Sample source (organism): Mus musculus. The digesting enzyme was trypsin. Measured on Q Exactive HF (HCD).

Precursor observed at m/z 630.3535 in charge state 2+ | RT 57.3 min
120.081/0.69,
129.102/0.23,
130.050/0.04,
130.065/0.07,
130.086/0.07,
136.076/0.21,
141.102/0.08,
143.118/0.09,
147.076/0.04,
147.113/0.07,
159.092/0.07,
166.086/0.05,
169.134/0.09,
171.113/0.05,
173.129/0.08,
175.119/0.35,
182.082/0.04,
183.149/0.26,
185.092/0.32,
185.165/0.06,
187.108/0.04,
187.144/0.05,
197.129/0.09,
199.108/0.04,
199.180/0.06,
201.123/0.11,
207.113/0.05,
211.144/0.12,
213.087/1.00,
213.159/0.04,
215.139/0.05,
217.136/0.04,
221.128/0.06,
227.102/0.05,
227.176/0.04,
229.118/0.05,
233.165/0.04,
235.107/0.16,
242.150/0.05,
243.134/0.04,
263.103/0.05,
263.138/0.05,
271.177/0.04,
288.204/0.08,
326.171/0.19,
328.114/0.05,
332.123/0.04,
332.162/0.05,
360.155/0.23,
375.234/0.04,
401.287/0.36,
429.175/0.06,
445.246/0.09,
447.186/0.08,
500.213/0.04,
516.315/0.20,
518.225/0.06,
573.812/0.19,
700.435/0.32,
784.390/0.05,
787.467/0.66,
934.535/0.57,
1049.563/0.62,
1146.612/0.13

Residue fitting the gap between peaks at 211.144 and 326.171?
The step is 115.027; aspartate (D) has residue mass 115.027 and matches it.

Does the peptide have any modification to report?
Negative.

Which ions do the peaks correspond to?
175.119 (y_1 +R), 288.204 (y_2 +I), 401.287 (y_3 +L), 516.315 (y_4 +D), 700.435 (y_6 +AI), 787.467 (y_7 +S), 934.535 (y_8 +F), 1049.563 (y_9 +D), 1146.612 (y_10 +P), 573.812 (y_10++), 211.144 (b_2 +LP), 326.171 (b_3 +D), 271.177 (y_2-NH3), 183.149 (a_2), 185.092 (int PD-CO), 199.180 (int LI-CO), 201.123 (int ID-CO), 207.113 (int FS-CO), 213.087 (int PD), 227.176 (int LI), 229.118 (int ID), 235.107 (int FS), 263.103 (int DF), 360.155 (int PDF), 447.186 (int PDFS), 518.225 (int PDFSA), 120.081 (F immonium)

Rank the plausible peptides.
1. LPDFSAIDLIR, confident